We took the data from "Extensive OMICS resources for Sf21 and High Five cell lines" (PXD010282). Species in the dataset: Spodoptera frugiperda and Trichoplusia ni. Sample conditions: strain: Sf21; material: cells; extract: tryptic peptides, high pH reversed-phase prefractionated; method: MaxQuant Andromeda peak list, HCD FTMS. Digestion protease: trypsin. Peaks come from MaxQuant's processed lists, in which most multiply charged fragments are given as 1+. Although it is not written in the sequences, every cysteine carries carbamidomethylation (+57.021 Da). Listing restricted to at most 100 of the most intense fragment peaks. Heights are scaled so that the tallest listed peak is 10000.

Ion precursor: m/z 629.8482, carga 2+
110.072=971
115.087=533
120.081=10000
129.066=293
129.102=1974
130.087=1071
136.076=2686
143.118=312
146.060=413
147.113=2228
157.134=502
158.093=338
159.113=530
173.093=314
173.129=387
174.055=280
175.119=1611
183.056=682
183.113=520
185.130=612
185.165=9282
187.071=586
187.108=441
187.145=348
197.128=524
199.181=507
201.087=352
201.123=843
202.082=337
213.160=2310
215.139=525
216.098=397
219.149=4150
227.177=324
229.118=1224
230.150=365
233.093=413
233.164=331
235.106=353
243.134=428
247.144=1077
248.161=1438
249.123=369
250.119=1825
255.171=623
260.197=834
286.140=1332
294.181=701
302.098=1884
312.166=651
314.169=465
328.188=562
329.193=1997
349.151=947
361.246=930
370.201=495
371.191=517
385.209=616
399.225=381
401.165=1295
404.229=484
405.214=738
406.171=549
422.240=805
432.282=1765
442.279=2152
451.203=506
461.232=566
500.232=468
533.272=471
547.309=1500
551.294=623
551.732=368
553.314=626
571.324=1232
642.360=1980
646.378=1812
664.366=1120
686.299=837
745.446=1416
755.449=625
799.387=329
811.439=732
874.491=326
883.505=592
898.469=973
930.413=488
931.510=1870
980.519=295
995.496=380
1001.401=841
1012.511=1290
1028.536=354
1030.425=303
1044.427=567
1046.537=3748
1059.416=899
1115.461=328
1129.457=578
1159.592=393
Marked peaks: {"y1-H2O": 129.10, "y1-NH3": 130.09, "y1": 147.11, "a2": 185.17, "b2": 213.16, "y2-H2O": 230.15, "y2": 248.16, "internal LN[Deamidated]G": 286.14, "internal N[Deamidated]GE": 302.10, "internal VVD": 314.17, "b3": 328.19, "y3": 361.25, "b4": 385.21, "internal VDAL": 399.23, "internal N[Deamidated]GEV": 401.17, "y4": 432.28, "y5": 547.31, "y6": 646.38, "y7": 745.45, "y8": 874.49, "y9": 931.51, "y10-H2O": 1028.54, "y10": 1046.54}
Shortlist:
1. VLN[Deamidated]GEVVDALTK (0.99)
Calculated monoisotopic mass: 1257.6816 Da | Precursor error: +0.2 ppm | Share of listed intensity explained: 37% | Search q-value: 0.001 | Precursor neutral mass: 1257.682 Da